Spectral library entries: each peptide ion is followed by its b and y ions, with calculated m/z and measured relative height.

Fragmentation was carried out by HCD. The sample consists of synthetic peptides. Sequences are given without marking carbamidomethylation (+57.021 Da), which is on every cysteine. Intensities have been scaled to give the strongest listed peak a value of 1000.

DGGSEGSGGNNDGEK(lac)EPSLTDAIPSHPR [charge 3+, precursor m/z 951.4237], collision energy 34
173.056;80 b2
175.119;234 y1
230.077;116 b3
272.172;221 y2
297.161;94 y5^2+
593.315;1000 y5
645.844;90 y12^2+
706.399;100 y6
777.437;193 y7
892.464;132 y8
993.511;251 y9
1106.595;75 y10
1290.680;501 y12
1419.723;93 y13
1619.839;69 y14

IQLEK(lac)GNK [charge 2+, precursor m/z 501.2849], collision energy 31
147.113;89 y1
242.150;510 b2
261.156;51 y2
318.177;224 y3
324.172;14 y5^2+
355.234;57 b3
380.714;12 y6^2+
444.743;27 y7^2+
484.277;63 b4
518.293;210 y4
647.336;253 y5
684.393;7 b5
741.414;4 b6
760.420;1000 y6
888.479;223 y7

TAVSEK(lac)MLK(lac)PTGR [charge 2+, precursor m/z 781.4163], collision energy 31
173.092;436 b2
175.119;286 y1
232.140;52 y2
272.160;223 b3
333.188;23 y3
359.193;51 b4
410.199;6 b7^2+
430.241;1000 y4
488.235;53 b5
537.802;42 y8^2+
630.357;324 y5
645.840;17 y10^2+
688.351;38 b6
695.374;91 y11^2+
743.441;244 y6
819.392;38 b7
874.482;385 y7
932.476;63 b8
1074.598;173 y8
1132.592;20 b9
1203.640;86 y9
1290.672;375 y10
1389.741;59 y11

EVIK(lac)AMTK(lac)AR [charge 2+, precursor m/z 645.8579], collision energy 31
175.119;103 y1
229.118;323 b2
246.156;37 y2
342.202;50 b3
446.272;98 y3
475.260;92 y7^2+
531.802;26 y8^2+
542.318;8 b4
547.320;179 y4
613.356;30 b5
678.360;342 y5
749.397;1000 y6
949.514;346 y7
1045.560;4 b8
1062.598;190 y8

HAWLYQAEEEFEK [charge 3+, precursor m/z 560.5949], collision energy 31
147.113;659 y1
209.103;432 b2
276.155;159 y2
336.169;130 b5^2+
395.183;462 b3
405.679;147 y6^2+
423.224;183 y3
508.267;1000 b4
552.266;381 y4
671.330;387 b5
681.309;497 y5
736.341;10 y11^2+
799.389;187 b6
810.352;378 y6
870.426;155 b7
881.389;528 y7
1009.447;35 y8
1257.553;22 b10